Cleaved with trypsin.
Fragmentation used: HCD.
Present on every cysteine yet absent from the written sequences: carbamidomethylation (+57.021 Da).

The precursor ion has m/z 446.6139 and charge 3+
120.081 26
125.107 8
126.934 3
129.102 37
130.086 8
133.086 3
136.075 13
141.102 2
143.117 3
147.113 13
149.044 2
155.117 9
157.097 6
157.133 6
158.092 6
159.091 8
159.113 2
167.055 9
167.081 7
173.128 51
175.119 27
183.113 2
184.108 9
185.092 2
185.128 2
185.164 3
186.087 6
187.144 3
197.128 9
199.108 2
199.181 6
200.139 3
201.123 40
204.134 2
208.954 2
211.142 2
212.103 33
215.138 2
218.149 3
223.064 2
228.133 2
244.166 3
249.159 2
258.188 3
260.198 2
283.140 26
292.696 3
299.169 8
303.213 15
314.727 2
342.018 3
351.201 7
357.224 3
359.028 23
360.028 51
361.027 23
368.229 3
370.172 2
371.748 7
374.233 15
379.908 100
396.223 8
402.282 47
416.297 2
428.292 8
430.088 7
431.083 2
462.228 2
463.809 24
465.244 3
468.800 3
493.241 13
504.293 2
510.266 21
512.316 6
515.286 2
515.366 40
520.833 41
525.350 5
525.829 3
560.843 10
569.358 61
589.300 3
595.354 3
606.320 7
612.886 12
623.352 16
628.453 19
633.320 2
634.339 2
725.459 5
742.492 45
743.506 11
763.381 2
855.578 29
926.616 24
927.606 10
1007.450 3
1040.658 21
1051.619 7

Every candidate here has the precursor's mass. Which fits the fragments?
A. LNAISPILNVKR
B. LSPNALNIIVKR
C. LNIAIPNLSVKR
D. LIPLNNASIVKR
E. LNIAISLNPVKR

The answer is LSPNALNIIVKR, option B. Compare the matched b and y ions: 8 for A, 17 for B, 5 for C, 6 for D and 6 for E.

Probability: 99%
What each peak is: 157.097 -> int(SP-CO); 157.133 -> int(AL-CO); 158.092 -> y1-NH3; 167.081 -> int(SP-H2O); 173.128 -> a2; 175.119 -> y1; 183.113 -> b2-H2O; 184.108 -> int(PN-CO); 185.092 -> int(SP); 185.128 -> int(AL); 186.087 -> int(NA); 200.139 -> int(LN-CO); 201.123 -> b2; 212.103 -> int(PN); 228.133 -> int(LN); 258.188 -> y4²⁺; 283.140 -> int(PNA); 299.169 -> int(NAL); 303.213 -> y2; 314.727 -> y5²⁺; 370.172 -> int(SPNA); 371.748 -> y6²⁺; 379.908 -> y10³⁺; 396.223 -> int(PNAL); 402.282 -> y3; 428.292 -> y7²⁺; 463.809 -> y8²⁺; 465.244 -> b5-H2O; 510.266 -> int(PNALN); 512.316 -> y9-NH3²⁺; 515.366 -> y4; 520.833 -> y9²⁺; 560.843 -> y10-NH3²⁺; 569.358 -> y10²⁺; 623.352 -> int(PNALNI); 628.453 -> y5; 725.459 -> y6-NH3; 742.492 -> y6; 855.578 -> y7; 926.616 -> y8; 1040.658 -> y9